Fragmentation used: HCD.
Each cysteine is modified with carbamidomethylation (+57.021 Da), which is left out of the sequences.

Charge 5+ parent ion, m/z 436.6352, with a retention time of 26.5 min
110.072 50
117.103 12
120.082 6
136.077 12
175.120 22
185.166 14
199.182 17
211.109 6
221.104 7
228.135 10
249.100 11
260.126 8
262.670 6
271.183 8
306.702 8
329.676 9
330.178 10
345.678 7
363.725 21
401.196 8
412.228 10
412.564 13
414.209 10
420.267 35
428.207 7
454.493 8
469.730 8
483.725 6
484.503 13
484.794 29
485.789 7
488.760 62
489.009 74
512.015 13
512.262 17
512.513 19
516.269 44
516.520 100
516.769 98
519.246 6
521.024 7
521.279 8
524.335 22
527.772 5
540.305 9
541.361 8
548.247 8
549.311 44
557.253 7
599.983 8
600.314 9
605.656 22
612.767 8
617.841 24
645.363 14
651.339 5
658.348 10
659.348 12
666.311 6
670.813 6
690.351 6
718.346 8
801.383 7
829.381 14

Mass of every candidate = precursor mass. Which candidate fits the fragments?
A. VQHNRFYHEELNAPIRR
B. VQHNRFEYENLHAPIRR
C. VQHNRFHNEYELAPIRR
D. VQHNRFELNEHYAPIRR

Best fit: A

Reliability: near certain, 99%
Peaks accounted for:
y1 175.120
y4 541.361
y4 2+ 271.183
y5 2+ 306.702
y6 2+ 363.725
y7 2+ 420.267
y8 2+ 484.794
y9 2+ 549.311
y10 2+ 617.841
y10 3+ 412.228
y14 3+ 605.656
y15 3+ 651.339
b2 228.135
b10 2+ 670.813
y4-NH3 524.335
y4-NH3 2+ 262.670
y9-H2O 2+ 540.305
b2-NH3 211.109
b11-H2O 2+ 718.346
imm. H 110.072
imm. F 120.082
imm. Y 136.077
y10 3+ isotope 412.564